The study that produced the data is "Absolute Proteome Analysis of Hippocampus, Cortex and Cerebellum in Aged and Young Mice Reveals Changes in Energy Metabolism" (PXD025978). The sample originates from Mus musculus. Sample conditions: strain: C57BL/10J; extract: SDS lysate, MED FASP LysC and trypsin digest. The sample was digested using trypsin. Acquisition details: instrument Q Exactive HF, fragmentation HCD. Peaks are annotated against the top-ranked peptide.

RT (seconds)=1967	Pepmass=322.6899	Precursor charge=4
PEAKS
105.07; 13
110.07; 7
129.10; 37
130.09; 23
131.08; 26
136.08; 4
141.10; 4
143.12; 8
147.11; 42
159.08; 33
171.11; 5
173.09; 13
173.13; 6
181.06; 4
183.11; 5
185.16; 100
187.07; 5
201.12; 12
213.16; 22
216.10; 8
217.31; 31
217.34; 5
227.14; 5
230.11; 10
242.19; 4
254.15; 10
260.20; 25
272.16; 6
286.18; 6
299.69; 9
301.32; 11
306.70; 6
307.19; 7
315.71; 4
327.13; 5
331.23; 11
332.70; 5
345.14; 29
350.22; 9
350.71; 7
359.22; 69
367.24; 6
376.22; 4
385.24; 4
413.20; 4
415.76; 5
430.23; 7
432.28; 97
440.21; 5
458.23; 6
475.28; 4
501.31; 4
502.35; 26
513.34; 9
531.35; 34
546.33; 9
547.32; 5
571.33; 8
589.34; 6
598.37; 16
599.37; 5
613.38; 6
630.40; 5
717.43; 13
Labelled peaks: 147.11 [y1 +K], 502.35 [y4 +ARK], 630.40 [y5 +Q], 315.71 [y5²⁺], 717.43 [y6 +S], 359.22 [y6²⁺], 415.76 [y7²⁺ +I], 159.08 [b2 +SA], 230.11 [b3 +A], 345.14 [b4 +D], 458.23 [b5 +L], 129.10 [y1-H2O], 130.09 [y1-NH3], 613.38 [y5-NH3], 307.19 [y5-NH3²⁺], 350.22 [y6-H2O²⁺], 350.71 [y6-NH3²⁺], 327.13 [b4-H2O], 440.21 [b5-H2O], 131.08 [a2], 430.23 [a5]
Top candidate: SAADLISQARKK (prob. 99%)
Formula: C54H98N18O18
Calculated mass: 1286.7306 Da
Error: -0.1 ppm
Backbone bonds with an ion: 8 of 11
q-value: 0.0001
Stretches of unproven order: S1-A2, A9-K11